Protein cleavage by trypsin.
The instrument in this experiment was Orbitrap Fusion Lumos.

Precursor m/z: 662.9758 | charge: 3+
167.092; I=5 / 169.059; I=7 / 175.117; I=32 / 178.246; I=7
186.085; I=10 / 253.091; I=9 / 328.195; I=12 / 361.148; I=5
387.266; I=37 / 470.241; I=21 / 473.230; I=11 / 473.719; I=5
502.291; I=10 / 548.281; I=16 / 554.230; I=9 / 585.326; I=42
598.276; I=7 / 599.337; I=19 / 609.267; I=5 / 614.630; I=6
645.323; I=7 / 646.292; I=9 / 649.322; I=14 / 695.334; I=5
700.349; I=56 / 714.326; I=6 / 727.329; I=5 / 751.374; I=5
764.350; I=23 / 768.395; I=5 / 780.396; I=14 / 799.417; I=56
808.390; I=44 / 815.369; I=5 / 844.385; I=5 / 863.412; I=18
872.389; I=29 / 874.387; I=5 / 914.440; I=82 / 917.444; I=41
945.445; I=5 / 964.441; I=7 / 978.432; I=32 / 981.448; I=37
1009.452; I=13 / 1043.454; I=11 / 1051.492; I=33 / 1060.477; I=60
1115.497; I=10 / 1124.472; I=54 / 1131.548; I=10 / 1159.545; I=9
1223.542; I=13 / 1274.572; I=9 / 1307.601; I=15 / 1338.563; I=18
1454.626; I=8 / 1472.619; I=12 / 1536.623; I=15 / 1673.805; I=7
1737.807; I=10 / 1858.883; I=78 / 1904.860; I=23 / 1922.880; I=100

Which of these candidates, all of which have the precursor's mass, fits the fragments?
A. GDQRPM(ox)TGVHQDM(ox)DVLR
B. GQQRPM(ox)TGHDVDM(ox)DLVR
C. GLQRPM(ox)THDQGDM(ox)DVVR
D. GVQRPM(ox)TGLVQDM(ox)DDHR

The answer is B, GQQRPM(ox)TGHDVDM(ox)DLVR. Series b and y, matched ions: 7 for A, 16 for B, 1 for C and 1 for D.

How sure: secure
Explained peaks:
m/z 169.06: b2-NH3
m/z 175.12: y1
m/z 186.09: b2
m/z 387.27: y3
m/z 470.24: b4
m/z 502.29: y4
m/z 554.23: b10-NH3^2+
m/z 585.33: y5-CH4SO
m/z 649.32: y5
m/z 700.35: y6-CH4SO
m/z 714.33: b6
m/z 751.37: b7-CH4SO
m/z 764.35: y6
m/z 799.42: y7-CH4SO
m/z 808.39: b8-CH4SO
m/z 815.37: b7
m/z 863.41: y7
m/z 872.39: b8
m/z 914.44: y8-CH4SO
m/z 978.43: y8
m/z 981.45: a9
m/z 1009.45: b9
m/z 1060.48: b10-CH4SO
m/z 1115.50: y9
m/z 1124.47: b10
m/z 1159.55: b11-CH4SO
m/z 1223.54: b11
m/z 1274.57: b12-CH4SO
m/z 1338.56: b12
m/z 1536.62: b14-CH4SO
m/z 1737.81: y15-CH4SO